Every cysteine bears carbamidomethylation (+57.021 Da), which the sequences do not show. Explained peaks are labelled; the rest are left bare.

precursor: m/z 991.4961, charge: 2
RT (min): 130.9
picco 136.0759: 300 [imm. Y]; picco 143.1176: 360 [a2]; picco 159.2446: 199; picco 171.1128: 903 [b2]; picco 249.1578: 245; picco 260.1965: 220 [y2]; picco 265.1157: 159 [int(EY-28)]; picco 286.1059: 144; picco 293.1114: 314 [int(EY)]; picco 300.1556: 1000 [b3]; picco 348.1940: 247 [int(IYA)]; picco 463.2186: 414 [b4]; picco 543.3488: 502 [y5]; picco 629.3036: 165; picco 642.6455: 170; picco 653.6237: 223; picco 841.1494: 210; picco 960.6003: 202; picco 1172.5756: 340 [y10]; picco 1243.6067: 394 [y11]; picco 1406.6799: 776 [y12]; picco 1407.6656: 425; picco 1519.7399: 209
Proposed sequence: AVEYIYAEQEENPSVIK
Conf.: near certain
Error: +4.8 ppm | Share of listed intensity explained: 73% | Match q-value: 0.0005 | Protein match: Transmembrane protein (LOC112275257, A0A2K1IMB4) | Protein positions: 122-138 | Observed mass: 1980.978 Da | Order taken from the database: A1-V2, E8-N12, P13-V15, I16-K17

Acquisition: Organism: Physcomitrium patens. Experimental condition: material: protonema; treatment: high light; time: 1 h; mixed genotypes: wild type background (plastid roGFP2 sensor line) and gr1 knockout. Enzyme used for proteolysis: trypsin. The instrument was Q Exactive, and the fragmentation method was HCD.